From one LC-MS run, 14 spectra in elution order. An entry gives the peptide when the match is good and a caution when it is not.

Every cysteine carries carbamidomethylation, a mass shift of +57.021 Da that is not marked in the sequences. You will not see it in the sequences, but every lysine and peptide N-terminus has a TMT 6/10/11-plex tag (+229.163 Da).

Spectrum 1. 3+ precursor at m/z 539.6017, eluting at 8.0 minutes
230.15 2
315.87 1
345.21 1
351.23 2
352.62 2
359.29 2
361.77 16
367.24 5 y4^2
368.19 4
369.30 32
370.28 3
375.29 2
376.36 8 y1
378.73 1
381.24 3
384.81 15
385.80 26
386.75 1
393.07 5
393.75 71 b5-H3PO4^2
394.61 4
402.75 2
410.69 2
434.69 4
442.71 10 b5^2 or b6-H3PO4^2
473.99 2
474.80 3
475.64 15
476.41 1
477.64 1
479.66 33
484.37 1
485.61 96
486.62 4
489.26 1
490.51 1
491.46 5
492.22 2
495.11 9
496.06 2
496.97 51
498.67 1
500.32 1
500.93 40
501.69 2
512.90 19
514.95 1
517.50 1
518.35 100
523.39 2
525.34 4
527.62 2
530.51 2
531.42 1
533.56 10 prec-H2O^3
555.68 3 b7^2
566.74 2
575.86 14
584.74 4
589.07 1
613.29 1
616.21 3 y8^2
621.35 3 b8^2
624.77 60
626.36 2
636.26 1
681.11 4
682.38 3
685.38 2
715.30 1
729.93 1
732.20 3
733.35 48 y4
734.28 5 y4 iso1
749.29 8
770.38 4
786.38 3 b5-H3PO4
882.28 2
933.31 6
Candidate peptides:
1) RPM(+15.99)SS(+79.97)PEMK [high]
2) RPM(+15.99)S(+79.97)SPEMK [very low]
The site of the modification is ambiguous.
Modifications: oxidation on M3 and phosphorylation on S5
Elemental formula: C59[13C]8H116N15[15N]2O22PS2
Precursor mass error: -2.2 ppm
Backbone bonds with an ion: 4 of 8
Neutral mass: 1615.783 Da
Residues the ladder does not order: P2-S5, P6-E7

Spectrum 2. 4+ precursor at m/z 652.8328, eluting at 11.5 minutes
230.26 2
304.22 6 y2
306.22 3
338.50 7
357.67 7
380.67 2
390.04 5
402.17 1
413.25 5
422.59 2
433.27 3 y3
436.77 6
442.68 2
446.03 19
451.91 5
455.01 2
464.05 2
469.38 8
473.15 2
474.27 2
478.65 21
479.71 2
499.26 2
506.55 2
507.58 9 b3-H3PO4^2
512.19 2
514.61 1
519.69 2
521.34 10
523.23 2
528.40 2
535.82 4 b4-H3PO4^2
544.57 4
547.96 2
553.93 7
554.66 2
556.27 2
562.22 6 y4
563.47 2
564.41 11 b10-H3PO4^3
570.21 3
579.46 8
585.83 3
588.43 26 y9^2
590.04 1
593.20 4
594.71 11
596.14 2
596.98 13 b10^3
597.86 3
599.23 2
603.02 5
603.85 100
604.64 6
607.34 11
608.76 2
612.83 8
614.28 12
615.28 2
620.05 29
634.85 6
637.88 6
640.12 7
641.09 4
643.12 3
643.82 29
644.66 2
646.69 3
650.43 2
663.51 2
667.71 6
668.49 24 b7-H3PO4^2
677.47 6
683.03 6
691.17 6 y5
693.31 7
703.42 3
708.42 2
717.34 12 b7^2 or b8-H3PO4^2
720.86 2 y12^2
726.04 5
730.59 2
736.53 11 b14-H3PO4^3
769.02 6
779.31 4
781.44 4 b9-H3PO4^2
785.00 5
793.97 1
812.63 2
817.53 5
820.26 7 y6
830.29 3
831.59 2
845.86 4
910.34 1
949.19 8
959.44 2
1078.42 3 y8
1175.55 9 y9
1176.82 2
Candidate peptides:
1) KKS(+79.97)GPPAPEEEEEEER [very high]
Modifications: phosphorylation on S3
Elemental formula: C100[13C]12H182N24[15N]3O41P
Precursor mass error: -0.6 ppm
Backbone bonds with an ion: 8 of 15
Neutral mass: 2607.302 Da
Residues the ladder does not order: K1-G4, P5-A7, E15-R16

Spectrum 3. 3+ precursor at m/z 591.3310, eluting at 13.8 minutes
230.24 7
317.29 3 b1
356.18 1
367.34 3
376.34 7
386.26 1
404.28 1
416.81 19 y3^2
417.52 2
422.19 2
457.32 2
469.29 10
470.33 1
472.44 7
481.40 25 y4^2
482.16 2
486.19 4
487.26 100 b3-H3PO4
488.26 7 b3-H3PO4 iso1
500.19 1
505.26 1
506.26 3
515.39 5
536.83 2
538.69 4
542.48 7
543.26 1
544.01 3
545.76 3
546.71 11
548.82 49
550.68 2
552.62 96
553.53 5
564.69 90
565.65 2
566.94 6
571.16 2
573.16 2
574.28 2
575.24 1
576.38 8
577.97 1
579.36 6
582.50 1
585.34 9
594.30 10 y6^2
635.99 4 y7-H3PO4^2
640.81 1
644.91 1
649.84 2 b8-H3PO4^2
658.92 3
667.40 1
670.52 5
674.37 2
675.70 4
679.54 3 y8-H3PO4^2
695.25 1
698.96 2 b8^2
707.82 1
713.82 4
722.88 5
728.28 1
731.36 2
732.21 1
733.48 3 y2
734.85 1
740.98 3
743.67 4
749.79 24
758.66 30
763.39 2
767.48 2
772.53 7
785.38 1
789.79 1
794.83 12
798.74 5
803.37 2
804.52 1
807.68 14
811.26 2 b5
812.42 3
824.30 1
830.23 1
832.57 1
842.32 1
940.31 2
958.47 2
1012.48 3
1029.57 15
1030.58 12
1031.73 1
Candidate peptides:
1) SST(+79.97)PEEVKK [moderate]
2) SS(+79.97)TPEEVKK [very low]
The site of the modification is ambiguous.
Neutral mass: 1770.971 Da

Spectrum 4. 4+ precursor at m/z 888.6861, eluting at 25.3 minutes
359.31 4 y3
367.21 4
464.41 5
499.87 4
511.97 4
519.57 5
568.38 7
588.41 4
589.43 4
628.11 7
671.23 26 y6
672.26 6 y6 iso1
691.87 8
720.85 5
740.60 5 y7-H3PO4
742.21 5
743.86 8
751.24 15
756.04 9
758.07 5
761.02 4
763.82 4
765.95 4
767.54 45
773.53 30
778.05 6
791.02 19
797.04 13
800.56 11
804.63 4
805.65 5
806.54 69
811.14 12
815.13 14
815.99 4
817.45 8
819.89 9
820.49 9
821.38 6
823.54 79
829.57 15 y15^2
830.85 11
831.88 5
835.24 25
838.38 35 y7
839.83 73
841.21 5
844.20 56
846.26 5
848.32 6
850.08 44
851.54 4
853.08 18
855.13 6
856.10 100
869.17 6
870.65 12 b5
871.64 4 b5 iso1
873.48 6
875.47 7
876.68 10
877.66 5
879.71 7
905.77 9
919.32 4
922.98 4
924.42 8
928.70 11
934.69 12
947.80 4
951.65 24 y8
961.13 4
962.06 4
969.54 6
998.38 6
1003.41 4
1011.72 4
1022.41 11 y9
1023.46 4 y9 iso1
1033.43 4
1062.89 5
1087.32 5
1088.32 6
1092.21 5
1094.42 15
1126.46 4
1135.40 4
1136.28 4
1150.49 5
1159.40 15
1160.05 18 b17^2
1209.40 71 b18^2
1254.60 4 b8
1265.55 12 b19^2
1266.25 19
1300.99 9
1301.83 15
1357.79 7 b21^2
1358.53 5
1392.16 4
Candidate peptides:
1) QQQQQQQQQQQQQQHSAVLALS(+79.97)PSQSPR [moderate]
2) QQQQQQQQQQQQQQHSAVLALSPSQS(+79.97)PR [very low]
3) QQQQQQQQQQQQQQHSAVLALSPS(+79.97)QSPR [very low]
The site of the modification is ambiguous.
Neutral mass: 3550.715 Da

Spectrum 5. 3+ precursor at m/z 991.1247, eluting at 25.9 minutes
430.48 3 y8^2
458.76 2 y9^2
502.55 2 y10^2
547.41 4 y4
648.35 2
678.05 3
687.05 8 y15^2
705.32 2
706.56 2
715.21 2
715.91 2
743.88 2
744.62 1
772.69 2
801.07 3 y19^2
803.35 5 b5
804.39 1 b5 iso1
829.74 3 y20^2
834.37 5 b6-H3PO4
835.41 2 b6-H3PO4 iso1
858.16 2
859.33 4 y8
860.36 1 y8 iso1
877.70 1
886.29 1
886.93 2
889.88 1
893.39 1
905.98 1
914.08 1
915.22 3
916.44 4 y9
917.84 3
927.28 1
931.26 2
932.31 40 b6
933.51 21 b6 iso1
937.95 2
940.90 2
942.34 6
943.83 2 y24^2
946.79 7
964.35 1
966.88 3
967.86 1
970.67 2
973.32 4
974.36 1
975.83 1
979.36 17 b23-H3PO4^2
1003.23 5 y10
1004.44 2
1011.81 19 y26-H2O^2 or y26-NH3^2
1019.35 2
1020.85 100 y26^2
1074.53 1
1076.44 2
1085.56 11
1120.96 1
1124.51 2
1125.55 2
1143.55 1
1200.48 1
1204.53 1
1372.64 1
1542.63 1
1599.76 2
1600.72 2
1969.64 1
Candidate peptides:
1) TS(+79.97)SFAEPGGGGGGGGGGPGGSASGPGGTGGGK [low]
2) TSS(+79.97)FAEPGGGGGGGGGGPGGSASGPGGTGGGK [low]
3) T(+79.97)SSFAEPGGGGGGGGGGPGGSASGPGGTGGGK [very low]
The site of the modification is ambiguous.
Neutral mass: 2970.352 Da

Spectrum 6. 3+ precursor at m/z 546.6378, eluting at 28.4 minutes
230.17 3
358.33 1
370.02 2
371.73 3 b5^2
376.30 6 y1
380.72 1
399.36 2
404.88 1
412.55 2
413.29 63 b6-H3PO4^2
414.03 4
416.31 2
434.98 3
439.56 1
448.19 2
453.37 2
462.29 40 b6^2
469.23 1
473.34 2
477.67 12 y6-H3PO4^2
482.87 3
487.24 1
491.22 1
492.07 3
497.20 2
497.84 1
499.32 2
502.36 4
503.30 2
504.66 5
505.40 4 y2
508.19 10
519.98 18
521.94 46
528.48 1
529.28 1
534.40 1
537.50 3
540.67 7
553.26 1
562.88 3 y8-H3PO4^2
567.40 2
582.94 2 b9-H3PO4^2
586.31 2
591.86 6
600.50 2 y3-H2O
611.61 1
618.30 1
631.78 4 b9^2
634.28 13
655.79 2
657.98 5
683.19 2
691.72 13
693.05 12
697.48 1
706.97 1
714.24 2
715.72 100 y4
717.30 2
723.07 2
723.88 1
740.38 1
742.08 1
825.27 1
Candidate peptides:
1) GEGIRT(+79.97)PLEK [very high]
Modifications: phosphorylation on T6
Elemental formula: C63[13C]8H123N16[15N]2O23P
Precursor mass error: -2.4 ppm
Backbone bonds with an ion: 4 of 9
Neutral mass: 1636.892 Da
Residues the ladder does not order: G1-R5, P7-L8

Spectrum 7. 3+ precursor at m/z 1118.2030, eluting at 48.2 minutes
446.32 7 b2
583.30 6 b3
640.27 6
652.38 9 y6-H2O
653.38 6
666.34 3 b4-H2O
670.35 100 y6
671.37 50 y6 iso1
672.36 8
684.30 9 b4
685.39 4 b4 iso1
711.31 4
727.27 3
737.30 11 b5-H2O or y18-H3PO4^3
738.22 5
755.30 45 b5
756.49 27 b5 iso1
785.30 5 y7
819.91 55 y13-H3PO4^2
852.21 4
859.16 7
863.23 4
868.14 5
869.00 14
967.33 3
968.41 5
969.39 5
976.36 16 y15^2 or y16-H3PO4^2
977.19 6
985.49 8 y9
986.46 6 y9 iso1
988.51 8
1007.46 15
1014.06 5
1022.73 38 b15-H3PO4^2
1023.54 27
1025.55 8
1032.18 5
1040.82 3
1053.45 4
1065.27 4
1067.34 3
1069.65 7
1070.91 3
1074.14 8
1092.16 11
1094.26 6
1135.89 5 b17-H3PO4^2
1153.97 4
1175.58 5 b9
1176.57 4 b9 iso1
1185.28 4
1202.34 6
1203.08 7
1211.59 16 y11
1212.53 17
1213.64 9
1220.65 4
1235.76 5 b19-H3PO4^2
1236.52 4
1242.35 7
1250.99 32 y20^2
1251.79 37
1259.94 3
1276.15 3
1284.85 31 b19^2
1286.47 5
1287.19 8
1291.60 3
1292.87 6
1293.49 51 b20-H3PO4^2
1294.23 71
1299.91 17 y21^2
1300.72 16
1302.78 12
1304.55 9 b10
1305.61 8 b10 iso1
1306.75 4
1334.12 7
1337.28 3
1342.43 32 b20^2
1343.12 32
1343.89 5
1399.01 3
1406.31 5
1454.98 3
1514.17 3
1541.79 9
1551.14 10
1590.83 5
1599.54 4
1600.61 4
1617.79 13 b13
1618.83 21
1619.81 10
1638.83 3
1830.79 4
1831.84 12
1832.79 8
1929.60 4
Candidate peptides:
1) SEHTAPPPEEPTDKS(+79.97)PEAEDPLGVER [very high]
Modifications: phosphorylation on S15
Elemental formula: C135[13C]8H225N34[15N]2O54P
Precursor mass error: -1.2 ppm
Backbone bonds with an ion: 12 of 25
Neutral mass: 3351.587 Da
Residues the ladder does not order: S1-E2, P7-E9, P11-D13, K14-S15, P16-E17, A18-E19, P21-R26

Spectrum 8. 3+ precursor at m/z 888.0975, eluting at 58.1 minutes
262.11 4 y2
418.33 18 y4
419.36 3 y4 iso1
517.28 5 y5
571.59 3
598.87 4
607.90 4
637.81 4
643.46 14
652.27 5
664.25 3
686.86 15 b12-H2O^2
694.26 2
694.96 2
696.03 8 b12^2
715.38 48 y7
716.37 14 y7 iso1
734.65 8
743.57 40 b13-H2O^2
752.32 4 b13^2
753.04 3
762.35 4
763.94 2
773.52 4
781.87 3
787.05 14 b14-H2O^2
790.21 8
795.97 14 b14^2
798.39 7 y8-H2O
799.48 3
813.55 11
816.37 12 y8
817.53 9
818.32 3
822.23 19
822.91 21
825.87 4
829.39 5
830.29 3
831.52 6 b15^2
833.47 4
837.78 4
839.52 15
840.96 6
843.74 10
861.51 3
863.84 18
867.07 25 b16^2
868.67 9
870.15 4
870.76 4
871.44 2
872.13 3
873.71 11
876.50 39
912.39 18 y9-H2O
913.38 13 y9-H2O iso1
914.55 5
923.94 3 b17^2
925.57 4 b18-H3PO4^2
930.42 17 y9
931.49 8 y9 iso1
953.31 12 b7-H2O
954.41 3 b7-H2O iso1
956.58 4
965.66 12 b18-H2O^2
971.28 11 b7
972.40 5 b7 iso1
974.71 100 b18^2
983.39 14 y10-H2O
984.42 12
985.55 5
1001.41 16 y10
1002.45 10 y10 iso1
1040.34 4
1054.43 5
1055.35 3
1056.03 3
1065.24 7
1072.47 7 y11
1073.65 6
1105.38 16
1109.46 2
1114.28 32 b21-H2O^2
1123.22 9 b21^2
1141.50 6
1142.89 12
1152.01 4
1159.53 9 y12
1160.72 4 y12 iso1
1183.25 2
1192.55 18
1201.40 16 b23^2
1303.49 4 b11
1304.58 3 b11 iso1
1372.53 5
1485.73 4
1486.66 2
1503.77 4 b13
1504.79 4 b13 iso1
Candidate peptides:
1) AES(+79.97)SSSISSSASLSAANTPTVGVSR [low]
2) AESSS(+79.97)SISSSASLSAANTPTVGVSR [very low]
3) AESS(+79.97)SSISSSASLSAANTPTVGVSR [very low]
4) AESSSS(+79.97)ISSSASLSAANTPTVGVSR [very low]
The site of the modification is ambiguous.
Neutral mass: 2661.271 Da

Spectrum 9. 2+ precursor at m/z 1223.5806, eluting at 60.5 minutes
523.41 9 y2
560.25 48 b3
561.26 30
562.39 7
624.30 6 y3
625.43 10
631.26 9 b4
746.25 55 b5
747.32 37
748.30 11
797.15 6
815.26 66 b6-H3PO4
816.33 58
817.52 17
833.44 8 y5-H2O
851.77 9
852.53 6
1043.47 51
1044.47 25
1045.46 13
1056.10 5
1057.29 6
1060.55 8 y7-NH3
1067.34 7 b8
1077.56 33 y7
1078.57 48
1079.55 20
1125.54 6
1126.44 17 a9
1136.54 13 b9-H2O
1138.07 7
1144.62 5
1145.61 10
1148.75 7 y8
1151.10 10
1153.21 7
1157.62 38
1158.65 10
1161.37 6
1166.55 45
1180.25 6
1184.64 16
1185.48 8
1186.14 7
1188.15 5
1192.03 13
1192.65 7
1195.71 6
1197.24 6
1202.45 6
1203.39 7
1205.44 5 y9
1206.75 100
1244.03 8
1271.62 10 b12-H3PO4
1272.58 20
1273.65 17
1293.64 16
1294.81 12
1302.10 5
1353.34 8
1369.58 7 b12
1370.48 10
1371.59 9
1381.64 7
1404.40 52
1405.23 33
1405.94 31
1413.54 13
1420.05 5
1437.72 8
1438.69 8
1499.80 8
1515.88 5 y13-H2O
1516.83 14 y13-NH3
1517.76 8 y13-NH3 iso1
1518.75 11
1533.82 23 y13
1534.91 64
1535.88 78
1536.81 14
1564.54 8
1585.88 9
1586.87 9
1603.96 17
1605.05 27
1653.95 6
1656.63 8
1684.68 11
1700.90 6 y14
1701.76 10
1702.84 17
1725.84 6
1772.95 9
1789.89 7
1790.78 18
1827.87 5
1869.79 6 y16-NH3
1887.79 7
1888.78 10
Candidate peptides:
1) SQDADS(+79.97)PGSSGAPENLTFK [moderate]
2) SQDADSPGSS(+79.97)GAPENLTFK [very low]
3) SQDADSPGS(+79.97)SGAPENLTFK [very low]
The site of the modification is ambiguous.
Neutral mass: 2445.147 Da

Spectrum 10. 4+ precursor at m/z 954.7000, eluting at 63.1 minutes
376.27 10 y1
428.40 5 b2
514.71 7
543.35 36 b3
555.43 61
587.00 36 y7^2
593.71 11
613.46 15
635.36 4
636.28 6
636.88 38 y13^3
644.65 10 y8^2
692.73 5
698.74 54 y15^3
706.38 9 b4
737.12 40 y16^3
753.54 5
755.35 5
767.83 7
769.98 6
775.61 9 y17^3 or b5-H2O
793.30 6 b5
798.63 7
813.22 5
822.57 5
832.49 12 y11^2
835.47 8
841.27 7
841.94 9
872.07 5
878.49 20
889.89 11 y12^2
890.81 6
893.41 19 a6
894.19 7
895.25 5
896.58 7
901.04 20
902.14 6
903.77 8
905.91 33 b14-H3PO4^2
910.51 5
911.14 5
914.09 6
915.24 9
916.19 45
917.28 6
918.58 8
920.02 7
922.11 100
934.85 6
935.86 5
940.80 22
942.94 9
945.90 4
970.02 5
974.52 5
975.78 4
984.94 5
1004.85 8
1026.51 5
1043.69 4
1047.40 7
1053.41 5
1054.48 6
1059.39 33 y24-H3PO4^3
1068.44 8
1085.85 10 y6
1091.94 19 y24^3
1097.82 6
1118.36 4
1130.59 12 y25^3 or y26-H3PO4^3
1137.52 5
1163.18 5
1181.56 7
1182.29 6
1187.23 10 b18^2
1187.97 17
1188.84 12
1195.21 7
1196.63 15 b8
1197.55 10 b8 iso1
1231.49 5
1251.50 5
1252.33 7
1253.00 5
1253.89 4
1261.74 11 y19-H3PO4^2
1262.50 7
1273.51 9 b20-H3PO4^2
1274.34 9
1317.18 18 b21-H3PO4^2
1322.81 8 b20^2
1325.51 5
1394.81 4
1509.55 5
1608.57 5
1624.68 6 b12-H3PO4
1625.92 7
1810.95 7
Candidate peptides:
1) VVDYSQFQES(+79.97)DDADEDYGRDSGPPTKK [very high]
Modifications: phosphorylation on S10
Elemental formula: C153[13C]12H251N37[15N]3O61P
Precursor mass error: -2.9 ppm
Backbone bonds with an ion: 15 of 26
Neutral mass: 3814.771 Da
Residues the ladder does not order: V1-V2, Q6-Q8, E9-D11, A13-D14, Y17-G18, G22-K26

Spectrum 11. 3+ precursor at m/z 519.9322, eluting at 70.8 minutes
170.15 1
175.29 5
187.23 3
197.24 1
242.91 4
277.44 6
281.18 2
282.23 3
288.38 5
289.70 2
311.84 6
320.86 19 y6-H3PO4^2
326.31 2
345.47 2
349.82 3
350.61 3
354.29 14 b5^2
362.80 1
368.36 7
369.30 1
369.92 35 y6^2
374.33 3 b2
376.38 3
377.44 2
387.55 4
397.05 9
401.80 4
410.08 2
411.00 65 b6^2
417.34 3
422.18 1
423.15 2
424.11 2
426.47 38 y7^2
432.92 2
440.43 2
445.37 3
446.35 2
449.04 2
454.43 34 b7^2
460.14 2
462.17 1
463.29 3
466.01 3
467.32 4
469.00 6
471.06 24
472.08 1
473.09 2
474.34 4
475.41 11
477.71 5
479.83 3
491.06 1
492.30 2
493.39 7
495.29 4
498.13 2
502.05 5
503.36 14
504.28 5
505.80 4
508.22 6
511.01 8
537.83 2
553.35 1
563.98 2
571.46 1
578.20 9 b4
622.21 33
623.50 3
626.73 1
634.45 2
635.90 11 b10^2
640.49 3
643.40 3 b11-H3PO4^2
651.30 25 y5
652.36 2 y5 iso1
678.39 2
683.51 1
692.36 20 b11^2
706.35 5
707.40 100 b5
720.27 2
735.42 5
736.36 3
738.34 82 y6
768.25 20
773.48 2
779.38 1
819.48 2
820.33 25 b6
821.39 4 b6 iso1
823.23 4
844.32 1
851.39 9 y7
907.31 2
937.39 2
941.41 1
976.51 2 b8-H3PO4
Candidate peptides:
1) SGFGEISS(+79.97)PVIR [very high]
Modifications: phosphorylation on S8
Elemental formula: C63[13C]4H110N16[15N]O23P
Precursor mass error: -3.5 ppm
Backbone bonds with an ion: 7 of 11
Neutral mass: 1556.775 Da
Residues the ladder does not order: S1-G2, F3-G4, S8-V10

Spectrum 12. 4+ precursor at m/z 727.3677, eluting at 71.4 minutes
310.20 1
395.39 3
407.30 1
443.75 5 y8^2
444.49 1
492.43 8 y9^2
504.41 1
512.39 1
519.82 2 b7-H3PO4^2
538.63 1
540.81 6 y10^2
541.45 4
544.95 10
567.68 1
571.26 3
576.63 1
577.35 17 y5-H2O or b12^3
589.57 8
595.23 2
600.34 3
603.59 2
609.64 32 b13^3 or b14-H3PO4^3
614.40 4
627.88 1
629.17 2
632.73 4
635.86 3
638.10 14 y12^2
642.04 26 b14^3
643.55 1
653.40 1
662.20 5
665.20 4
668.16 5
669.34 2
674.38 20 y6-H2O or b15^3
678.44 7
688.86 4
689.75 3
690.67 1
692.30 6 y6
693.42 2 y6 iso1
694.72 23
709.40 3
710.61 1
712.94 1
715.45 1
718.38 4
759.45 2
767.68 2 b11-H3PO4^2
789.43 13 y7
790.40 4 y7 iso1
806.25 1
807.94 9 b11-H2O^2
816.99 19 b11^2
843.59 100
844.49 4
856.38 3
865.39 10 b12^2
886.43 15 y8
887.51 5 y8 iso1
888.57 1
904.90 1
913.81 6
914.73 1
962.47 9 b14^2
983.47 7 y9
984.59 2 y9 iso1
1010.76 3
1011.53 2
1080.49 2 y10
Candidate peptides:
1) RLS(+79.97)SSES(+79.97)PQRDPPPPPPPPPLLR [very low]
2) RLSSS(+79.97)ES(+79.97)PQRDPPPPPPPPPLLR [very low]
3) RLSS(+79.97)SES(+79.97)PQRDPPPPPPPPPLLR [very low]
4) RLS(+79.97)SS(+79.97)ESPQRDPPPPPPPPPLLR [very low]
The site of the modification is ambiguous.
Neutral mass: 2905.442 Da

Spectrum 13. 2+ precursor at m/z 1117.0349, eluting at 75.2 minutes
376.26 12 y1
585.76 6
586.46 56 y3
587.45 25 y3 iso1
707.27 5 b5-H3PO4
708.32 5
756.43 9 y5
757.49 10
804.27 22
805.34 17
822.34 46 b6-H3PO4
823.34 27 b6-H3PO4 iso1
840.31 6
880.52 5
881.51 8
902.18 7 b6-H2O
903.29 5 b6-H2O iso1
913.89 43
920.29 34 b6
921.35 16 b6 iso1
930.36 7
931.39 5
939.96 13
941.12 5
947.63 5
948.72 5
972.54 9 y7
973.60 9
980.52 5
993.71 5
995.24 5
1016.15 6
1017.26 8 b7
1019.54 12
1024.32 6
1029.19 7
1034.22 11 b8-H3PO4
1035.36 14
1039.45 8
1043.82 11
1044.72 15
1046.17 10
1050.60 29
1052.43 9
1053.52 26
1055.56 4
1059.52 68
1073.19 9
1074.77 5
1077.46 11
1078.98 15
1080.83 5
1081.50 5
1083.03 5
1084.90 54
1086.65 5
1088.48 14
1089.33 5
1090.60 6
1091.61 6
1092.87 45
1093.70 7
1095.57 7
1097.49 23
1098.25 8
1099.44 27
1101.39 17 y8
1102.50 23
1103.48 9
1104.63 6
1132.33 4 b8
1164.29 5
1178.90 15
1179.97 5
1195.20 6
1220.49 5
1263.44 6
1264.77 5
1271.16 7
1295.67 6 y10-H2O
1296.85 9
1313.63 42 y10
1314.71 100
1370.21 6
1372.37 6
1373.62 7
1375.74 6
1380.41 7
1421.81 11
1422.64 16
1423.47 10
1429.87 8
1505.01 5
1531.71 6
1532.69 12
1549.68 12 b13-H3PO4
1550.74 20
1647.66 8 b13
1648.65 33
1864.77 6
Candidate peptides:
1) S(+79.97)SFSSDPDESEGIPLK [very low]
2) SS(+79.97)FSSDPDESEGIPLK [very low]
3) SSFS(+79.97)SDPDESEGIPLK [very low]
4) SSFSS(+79.97)DPDESEGIPLK [very low]
The site of the modification is ambiguous.
Neutral mass: 2232.055 Da

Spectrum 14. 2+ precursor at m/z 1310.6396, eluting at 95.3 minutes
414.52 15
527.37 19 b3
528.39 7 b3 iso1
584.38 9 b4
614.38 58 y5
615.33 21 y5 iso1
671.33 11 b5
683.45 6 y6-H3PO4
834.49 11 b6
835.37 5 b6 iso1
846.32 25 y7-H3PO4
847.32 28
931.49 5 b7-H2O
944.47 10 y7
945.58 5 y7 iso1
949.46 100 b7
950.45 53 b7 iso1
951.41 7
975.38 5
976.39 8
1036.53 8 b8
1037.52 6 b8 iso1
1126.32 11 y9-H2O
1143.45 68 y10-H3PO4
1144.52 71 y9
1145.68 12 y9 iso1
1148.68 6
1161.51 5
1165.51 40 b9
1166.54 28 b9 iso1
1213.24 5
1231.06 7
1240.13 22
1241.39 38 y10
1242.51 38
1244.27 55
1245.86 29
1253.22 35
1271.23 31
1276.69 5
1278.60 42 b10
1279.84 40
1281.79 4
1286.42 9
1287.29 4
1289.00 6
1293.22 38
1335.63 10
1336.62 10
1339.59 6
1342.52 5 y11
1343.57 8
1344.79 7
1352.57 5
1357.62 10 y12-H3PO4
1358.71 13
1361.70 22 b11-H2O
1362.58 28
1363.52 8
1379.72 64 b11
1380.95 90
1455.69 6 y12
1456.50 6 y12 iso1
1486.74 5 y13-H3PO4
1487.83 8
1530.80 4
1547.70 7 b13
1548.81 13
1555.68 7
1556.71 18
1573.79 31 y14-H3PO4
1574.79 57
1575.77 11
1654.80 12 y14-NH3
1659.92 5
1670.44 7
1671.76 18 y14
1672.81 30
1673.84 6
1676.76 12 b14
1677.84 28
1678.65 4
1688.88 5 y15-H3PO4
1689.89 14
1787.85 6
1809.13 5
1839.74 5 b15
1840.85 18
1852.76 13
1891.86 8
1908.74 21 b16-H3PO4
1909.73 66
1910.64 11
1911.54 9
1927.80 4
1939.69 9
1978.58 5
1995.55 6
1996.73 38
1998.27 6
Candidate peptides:
1) AILGSYDSELTPAEYS(+79.97)PQLTR [very high]
Modifications: phosphorylation on S16
Elemental formula: C110[13C]4H180N26[15N]O41P
Precursor mass error: -1.0 ppm
Backbone bonds with an ion: 14 of 20
Neutral mass: 2619.265 Da
Residues the ladder does not order: A1-L3, P17-R21

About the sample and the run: The sample comes from Homo sapiens. Experimental condition: strain: HEK293T; material: cells; extract: phosphopeptide enrichment (Fe-NTA); fraction: 5. The proteins had been digested by trypsin. Instrument: Orbitrap Fusion Lumos; fragmentation: CID. The fragment scans are low resolution (about ±0.5 m/z).